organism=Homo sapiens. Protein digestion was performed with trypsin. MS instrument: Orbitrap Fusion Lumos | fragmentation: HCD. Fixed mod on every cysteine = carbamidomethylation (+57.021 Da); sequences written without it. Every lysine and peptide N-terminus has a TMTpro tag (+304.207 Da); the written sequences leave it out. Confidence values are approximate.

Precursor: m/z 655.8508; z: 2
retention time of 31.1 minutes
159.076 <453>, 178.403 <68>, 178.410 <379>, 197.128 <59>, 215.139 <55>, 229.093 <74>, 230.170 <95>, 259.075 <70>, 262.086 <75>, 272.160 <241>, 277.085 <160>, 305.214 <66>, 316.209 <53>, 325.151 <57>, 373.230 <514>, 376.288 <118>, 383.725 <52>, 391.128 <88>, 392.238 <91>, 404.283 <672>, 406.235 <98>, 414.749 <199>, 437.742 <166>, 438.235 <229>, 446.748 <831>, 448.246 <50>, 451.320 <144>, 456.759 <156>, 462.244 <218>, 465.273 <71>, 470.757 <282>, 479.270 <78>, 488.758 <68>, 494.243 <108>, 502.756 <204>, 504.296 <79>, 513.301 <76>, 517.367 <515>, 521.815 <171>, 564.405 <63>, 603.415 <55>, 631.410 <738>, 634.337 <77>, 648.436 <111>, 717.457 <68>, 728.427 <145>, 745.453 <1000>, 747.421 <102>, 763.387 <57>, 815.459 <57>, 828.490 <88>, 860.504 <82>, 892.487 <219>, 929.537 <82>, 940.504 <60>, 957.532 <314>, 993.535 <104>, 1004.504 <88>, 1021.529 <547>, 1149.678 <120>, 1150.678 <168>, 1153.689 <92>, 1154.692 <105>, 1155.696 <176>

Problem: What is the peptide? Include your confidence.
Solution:
1. VLNNM(ox)EIGT: 0.99

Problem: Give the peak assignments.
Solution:
b1	404.283
b2	517.367
b3	631.410
b4	745.453
b5	892.487
b6	1021.529
y2-H2O	159.076
y3-H2O	272.160
b4-NH3	728.427
b5-CH4SO	828.490
b6-CH4SO	957.532
b6-NH3	1004.504
a1	376.288
a3	603.415
a4	717.457
a6	993.535
internal NN	229.093
internal M(ox)E-H2O	259.075
internal NM(ox)	262.086
internal M(ox)E	277.085
internal NM(ox)E	391.128
whole tag	305.214

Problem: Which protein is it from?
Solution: Phosphoglycerate kinase 1 (PGK1, P00558), residues 247 to 255.

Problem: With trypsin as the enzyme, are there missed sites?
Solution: No.

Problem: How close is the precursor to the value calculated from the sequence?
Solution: The error is -0.1 ppm relative to the theoretical m/z of 655.8509.